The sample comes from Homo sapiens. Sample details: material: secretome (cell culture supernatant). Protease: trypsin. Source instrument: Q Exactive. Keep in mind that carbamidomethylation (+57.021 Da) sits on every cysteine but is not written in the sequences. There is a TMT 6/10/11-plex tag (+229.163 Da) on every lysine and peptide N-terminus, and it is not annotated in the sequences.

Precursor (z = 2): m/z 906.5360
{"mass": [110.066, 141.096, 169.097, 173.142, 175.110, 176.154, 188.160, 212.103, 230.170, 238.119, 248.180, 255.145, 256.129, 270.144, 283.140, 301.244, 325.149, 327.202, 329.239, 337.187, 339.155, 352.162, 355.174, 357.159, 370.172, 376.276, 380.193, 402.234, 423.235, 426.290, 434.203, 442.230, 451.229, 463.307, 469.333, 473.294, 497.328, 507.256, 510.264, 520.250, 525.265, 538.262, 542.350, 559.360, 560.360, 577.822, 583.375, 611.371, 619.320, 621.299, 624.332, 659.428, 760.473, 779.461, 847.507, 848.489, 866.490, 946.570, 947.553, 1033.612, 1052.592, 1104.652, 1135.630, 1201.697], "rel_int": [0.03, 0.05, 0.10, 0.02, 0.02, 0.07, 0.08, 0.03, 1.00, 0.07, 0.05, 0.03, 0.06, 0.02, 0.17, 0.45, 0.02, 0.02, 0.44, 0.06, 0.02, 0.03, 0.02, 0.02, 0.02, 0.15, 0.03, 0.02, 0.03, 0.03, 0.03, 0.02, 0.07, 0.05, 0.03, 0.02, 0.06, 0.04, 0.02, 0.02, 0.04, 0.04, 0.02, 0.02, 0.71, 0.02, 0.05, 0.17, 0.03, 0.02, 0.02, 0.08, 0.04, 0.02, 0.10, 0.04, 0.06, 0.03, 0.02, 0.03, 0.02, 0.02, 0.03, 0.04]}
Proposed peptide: VPANPASVSTVPSK, probability 99%
Mods: only the fixed ones
Molecular formula: C75[13C]8H140N18[15N]2O24
Calculated mass: 1811.0558 Da
Share of listed intensity explained: 83%
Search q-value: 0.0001
Taxon: Homo sapiens
Measured neutral mass: 1811.057 Da
Order not fixed by the main ion series: none
Assignments: 230.17 tag ion, 560.36 y3, 301.24 a1, 329.24 b1, 611.37 b4, 283.14 internal PAN, 376.28 y1, 169.10 internal PA, 847.51 y6, 659.43 y4, 238.12 internal PAS-18, 451.23 internal PANPA, 256.13 internal PAS, 497.33 b3, 866.49 b7, 583.38 a4, 463.31 y2, 538.26 internal PANPAS, 1201.70 y10, 760.47 y5, 848.49 b7-18, 380.19 internal PANP, 946.57 y7, 212.10 internal NP, 1033.61 y8, 426.29 b2, 469.33 a3, 1135.63 b10-18, 779.46 b6, 442.23 internal PASVS, 1052.59 b9, 947.55 b8-18, 542.35 y3-18, 370.17 internal NPAS, 1104.65 y9